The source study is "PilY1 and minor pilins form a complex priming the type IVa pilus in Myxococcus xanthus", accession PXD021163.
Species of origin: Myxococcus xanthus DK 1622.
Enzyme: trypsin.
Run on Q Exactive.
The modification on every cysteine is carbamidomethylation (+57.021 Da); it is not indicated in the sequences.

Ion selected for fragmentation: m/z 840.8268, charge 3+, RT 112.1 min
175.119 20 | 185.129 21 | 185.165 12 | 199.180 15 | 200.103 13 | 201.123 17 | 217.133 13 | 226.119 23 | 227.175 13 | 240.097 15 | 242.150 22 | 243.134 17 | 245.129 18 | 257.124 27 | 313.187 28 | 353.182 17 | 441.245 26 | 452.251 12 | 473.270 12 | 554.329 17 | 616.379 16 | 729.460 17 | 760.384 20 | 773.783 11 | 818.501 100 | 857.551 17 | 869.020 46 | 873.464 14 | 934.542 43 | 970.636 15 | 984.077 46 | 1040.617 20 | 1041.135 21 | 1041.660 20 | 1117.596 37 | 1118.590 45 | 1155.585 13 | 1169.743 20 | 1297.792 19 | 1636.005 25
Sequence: LAQQLVMTPQLQQAIKLLQLSR
Probability: 0.99
Mods: none
Elemental formula: C112H198N32O31S
Precursor mass error: -1.4 ppm
Share of listed intensity explained: 70%
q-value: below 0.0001
From protein: RNA polymerase sigma-54 factor (rpoN, Q1DDF1)
Organism: Myxococcus xanthus
Neutral mass: 2519.459 Da
Stretches of unproven order: L1-A2, P9-L11, Q13-A14, L18-S21
Matched peaks: y1 175.119, y5 616.379, y6 729.460, y7 857.551, y8 970.636, y10 1169.743, y11 1297.792, y14 1636.005, y14^2+ 818.501, y15^2+ 869.020, y16^2+ 934.542, y17^2+ 984.077, y18^2+ 1040.617, b2 185.129, b3 313.187, b4 441.245, b5 554.329, y2-NH3 245.129, int LL-CO 199.180, int AQ 200.103, int LS 201.123, int PQ 226.119, int LL 227.175, int QL 242.150, int QQ 257.124